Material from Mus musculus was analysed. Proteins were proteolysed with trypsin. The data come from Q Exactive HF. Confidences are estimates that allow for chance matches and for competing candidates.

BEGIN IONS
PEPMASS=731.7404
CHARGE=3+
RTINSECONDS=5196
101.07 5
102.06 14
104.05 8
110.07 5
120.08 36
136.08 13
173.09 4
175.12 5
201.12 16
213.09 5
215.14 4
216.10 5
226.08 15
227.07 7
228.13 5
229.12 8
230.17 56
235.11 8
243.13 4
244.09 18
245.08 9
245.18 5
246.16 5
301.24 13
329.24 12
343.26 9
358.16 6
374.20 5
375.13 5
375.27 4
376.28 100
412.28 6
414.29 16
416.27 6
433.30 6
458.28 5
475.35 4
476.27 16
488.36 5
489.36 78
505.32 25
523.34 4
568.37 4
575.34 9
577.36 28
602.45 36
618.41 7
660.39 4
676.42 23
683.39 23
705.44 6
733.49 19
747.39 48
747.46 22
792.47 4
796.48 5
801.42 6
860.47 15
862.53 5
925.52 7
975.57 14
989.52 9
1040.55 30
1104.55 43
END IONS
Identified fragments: 376.28 y1, 489.36 y2, 245.18 y2²⁺, 602.45 y3, 733.49 y4, 862.53 y5, 329.24 b1, 476.27 b2, 575.34 b3, 747.39 b5, 860.47 b6, 989.52 b7, 1104.55 b8, 801.42 y12-NH3²⁺, 412.28 b2-CH4SO, 568.37 b4-CH4SO, 683.39 b5-CH4SO, 796.48 b6-CH4SO, 925.52 b7-CH4SO, 1040.55 b8-CH4SO, 301.24 a1, 201.12 int. DL-CO, 215.14 int. LE-CO, 216.10 int. NE-CO, 226.08 int. NE-H2O, 227.07 int. ED-H2O, 228.13 int. IN, 229.12 int. DL, 243.13 int. LE, 244.09 int. NE, 245.08 int. ED, 358.16 int. DLE, 375.13 int. NEM, 102.06 Imm-E, 104.05 Imm-M, 230.17 intact tag
Possible identities:
- (tmt)-VM(ox)VGDLEDINEMIIK(tmt) - 0.99
Error: +7.1 ppm | Bond coverage: 12 of 14 | Protein: Dystrophin (Dmd, P11531) | Position in protein: 2491-2505 | Taxon: Mus musculus | Order taken from the database: G4-D5, I9-N10